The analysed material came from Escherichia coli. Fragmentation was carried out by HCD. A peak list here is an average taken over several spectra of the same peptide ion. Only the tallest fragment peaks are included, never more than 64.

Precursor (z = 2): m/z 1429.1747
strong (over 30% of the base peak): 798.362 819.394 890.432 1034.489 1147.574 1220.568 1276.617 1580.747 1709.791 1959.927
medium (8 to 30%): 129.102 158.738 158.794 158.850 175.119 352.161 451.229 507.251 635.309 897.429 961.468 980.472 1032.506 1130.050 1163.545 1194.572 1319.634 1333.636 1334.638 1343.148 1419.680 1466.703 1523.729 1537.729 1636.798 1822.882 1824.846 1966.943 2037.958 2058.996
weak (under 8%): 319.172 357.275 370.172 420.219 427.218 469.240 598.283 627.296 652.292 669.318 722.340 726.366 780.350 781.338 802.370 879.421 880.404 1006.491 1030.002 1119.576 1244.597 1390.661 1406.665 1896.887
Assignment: GN(+0.98)PTVEAEVHLEGGFVGMAAAPSGASTGSR (99%)
Elemental formula: C120H189N35O44S
Theoretical neutral mass: 2856.3348 Da
Intensity explained: 57%
Source protein: Enolase (eno, P0A6P9)
Protein positions: 17-46
Protein's organism: Escherichia coli
Fragment assignments: 175.119 y1; 319.172 y3; 420.219 y4; 427.218 int. PTVE; 507.251 y5; 627.296 int. PTVEAE; 635.309 y7; 652.292 b7-H2O; 722.340 y8; 781.338 b8-H2O; 802.370 y9-NH3; 819.394 y9; 880.404 b9-H2O; 890.432 y10; 961.468 y11; 980.472 y21++; 1030.002 y22++; 1032.506 y12; 1130.050 y24++; 1163.545 y13; 1194.572 y25++; 1220.568 y14; 1319.634 y15; 1343.148 y28++; 1466.703 y16; 1523.729 y17; 1580.747 y18; 1709.791 y19; 1822.882 y20; 1896.887 b19; 1959.927 y21; 2058.996 y22